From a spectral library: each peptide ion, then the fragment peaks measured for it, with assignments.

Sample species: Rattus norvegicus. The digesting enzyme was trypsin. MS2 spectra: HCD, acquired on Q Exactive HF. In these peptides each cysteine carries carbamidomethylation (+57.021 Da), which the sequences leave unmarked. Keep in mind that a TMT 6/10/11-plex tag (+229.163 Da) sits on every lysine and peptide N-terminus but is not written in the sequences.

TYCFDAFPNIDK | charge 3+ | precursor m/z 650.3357
101.071: 255; 102.055: 229; 120.081: 999 (imm(F)); 136.076: 115 (imm(Y)); 167.082: 100; 175.119: 180;
183.150: 121; 194.092: 67; 195.076: 126; 211.144: 225; 212.103: 510; 213.087: 67;
226.083: 70; 230.171: 391 (tag ion); 240.099: 97; 243.135: 106; 248.181: 146; 249.654: 213;
263.104: 77; 291.172: 259; 304.164: 91; 304.308: 67; 305.169: 799; 310.214: 208;
323.137: 125; 341.147: 73; 342.144: 71; 347.713: 113; 360.156: 89; 361.711: 456;
367.230: 101; 376.276: 551 (y1); 408.245: 151 (y5^2); 410.238: 222; 452.783: 85; 466.780: 540;
473.329: 69; 481.273: 130; 491.304: 342 (y2); 502.317: 125; 516.314: 473; 552.344: 119;
572.857: 139; 604.389: 179 (y3); 609.331: 334; 637.380: 193; 646.362: 70; 654.315: 185 (b3);
694.420: 98; 699.419: 71; 718.436: 184 (y4); 722.416: 671; 745.424: 95; 815.483: 354 (y5);
874.487: 112; 916.408: 492 (b5); 932.551: 111; 945.513: 182; 987.444: 364 (b6); 1031.620: 171;
1106.521: 72 (a7); 1134.509: 109 (b7); 1142.648: 67; 1144.682: 110
ID confidence: 99%

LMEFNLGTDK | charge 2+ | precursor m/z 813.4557
110.072: 51; 120.081: 87 (imm(F)); 175.119: 105; 226.118: 65; 230.170: 622 (tag ion); 248.182: 56;
315.260: 67 (a1); 343.254: 141 (b1); 345.197: 116; 376.276: 480 (y1); 377.234: 80; 416.225: 181;
473.256: 80; 474.293: 56 (b2); 490.319: 58; 504.332: 63; 571.394: 108; 586.340: 57;
592.351: 127 (y3); 603.339: 89 (b3); 605.350: 239; 649.374: 117 (y4); 651.407: 59; 662.371: 51;
701.364: 151; 749.407: 46; 750.410: 57 (b4); 764.491: 105; 772.719: 74; 773.050: 59;
773.376: 77; 775.459: 79; 778.388: 756; 778.722: 999; 779.055: 534; 779.711: 54;
797.467: 56; 804.945: 96 (prec-NH3^2); 805.455: 108; 815.434: 56; 854.486: 84; 864.436: 233 (b5);
876.501: 59 (y6); 938.515: 69; 959.468: 130; 977.519: 101 (b6); 1004.538: 54; 1023.573: 73 (y7);
1024.588: 198; 1037.584: 68; 1042.571: 69; 1089.020: 66; 1124.594: 48; 1139.620: 58;
1152.608: 51 (y8); 1250.641: 79 (b9); 1251.624: 64; 1252.668: 76; 1283.674: 80 (y9); 1399.757: 50;
1468.785: 106; 1469.787: 136; 1470.785: 228; 1471.792: 229
ID confidence: 99%